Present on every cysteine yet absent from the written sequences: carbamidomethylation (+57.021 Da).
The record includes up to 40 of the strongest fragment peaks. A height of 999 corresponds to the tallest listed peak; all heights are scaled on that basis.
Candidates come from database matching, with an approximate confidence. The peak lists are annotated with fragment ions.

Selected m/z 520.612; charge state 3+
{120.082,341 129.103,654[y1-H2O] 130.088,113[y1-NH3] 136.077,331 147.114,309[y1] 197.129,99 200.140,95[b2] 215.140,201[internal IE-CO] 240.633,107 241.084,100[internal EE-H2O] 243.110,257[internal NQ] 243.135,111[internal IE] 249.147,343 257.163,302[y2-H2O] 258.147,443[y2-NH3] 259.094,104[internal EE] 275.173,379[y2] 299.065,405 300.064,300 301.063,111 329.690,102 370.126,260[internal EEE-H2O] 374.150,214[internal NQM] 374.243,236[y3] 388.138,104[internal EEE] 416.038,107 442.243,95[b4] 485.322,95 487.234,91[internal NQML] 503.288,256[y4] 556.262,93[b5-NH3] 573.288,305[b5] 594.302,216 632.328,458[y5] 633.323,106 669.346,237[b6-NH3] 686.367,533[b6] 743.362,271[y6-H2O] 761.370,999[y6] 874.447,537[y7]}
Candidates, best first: {"AKNQMLIEEEVQK": "99%"}
Calculated mass: 1558.8025 Da
Backbone bonds with an ion: 10 of 12
Taxon: Homo sapiens
Neutral mass: 1558.814 Da

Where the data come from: Sample species: Homo sapiens. Precursor fragmentation: HCD.